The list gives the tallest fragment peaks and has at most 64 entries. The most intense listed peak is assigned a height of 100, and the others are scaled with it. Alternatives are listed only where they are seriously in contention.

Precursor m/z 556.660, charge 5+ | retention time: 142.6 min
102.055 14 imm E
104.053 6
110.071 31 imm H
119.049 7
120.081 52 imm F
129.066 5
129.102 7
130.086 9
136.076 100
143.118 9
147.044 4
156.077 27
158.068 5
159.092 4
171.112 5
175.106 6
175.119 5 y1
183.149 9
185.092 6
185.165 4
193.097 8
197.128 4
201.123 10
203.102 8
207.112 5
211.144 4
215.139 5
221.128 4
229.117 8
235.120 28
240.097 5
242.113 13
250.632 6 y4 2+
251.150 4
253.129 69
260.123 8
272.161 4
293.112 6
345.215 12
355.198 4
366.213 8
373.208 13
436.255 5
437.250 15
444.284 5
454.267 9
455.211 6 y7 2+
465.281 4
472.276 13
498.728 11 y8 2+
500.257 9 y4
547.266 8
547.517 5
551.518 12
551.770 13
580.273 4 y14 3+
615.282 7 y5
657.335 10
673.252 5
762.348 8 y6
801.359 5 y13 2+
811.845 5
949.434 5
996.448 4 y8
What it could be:
1. (+43.01)-EEEKQQILHSEEFLSFFDHSTR 90%
Molecular formula: C122H179N33O42; Calculated mass: 2778.2885 Da; Matched intensity: 23%; Backbone bonds with an ion: 8 of 21; Protein's organism: Homo sapiens

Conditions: The sample was taken from Homo sapiens. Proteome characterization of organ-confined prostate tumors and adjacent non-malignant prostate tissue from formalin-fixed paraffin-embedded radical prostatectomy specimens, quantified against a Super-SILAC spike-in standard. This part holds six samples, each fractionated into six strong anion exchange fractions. The sample: material: prostate tissue, FFPE radical prostatectomy; method: Super-SILAC spike-in standard, Q Exactive; extract: whole cell protein extract, FASP digest, SAX fractionation. Dissociation method: HCD.